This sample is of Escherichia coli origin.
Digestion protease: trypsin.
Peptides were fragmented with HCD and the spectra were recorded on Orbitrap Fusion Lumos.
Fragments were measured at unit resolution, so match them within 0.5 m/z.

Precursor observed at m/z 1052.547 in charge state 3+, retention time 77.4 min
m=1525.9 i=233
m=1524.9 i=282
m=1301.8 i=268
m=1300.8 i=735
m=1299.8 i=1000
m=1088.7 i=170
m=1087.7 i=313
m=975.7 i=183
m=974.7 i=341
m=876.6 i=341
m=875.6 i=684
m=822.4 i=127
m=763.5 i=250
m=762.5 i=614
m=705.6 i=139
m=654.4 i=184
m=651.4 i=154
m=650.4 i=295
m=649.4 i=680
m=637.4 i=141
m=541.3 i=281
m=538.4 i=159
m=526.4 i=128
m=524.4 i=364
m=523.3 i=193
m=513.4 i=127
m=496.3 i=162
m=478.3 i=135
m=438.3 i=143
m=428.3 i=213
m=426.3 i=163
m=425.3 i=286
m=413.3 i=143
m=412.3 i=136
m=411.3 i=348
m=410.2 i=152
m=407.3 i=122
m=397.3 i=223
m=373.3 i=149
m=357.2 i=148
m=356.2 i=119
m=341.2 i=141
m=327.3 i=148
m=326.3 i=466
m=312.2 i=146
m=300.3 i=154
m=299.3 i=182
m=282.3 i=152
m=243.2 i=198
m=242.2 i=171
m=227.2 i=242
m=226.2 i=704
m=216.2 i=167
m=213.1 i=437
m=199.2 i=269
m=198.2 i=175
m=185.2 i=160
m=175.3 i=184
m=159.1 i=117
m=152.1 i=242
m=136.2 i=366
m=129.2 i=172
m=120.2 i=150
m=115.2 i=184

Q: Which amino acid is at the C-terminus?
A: Arginine (R).

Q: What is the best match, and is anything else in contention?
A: QGIELIQGYDASQLDPQPDLVIIGNAMTR
Probability correct: 90%

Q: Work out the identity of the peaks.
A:
* 136.2 = immonium Y
* 175.3 = y1
* 282.3 = b3-NH3
* 299.3 = b3
* 407.3 = y3
* 410.2 = b4-H2O
* 411.3 = b4-NH3
* 412.3 = b4-NH3 M+1
* 428.3 = b4
* 438.3 = y8^2
* 478.3 = y4
* 513.4 = a5
* 523.3 = b5-H2O
* 524.4 = b5-NH3
* 541.3 = b5
* 637.4 = b6-NH3
* 649.4 = y6
* 650.4 = y6 M+1
* 654.4 = b6
* 762.5 = y7
* 763.5 = y7 M+1
* 822.4 = b8-NH3
* 875.6 = y8
* 876.6 = y8 M+1
* 974.7 = y9
* 975.7 = y9 M+1
* 1087.7 = y10
* 1088.7 = y10 M+1
* 1299.8 = y12
* 1300.8 = y12 M+1
* 1524.9 = y14
* 1525.9 = y14 M+1

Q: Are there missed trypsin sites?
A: Missed cleavages: none.

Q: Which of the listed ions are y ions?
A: y1, y3, y4, y6, y7, y8, y9, y10, y12 and y14.

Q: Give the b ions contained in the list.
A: b3, b4, b5 and b6.

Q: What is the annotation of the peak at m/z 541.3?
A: The identity of the m/z 541.3 peak is b5: the first 5 residues (QGIEL), charge 1+.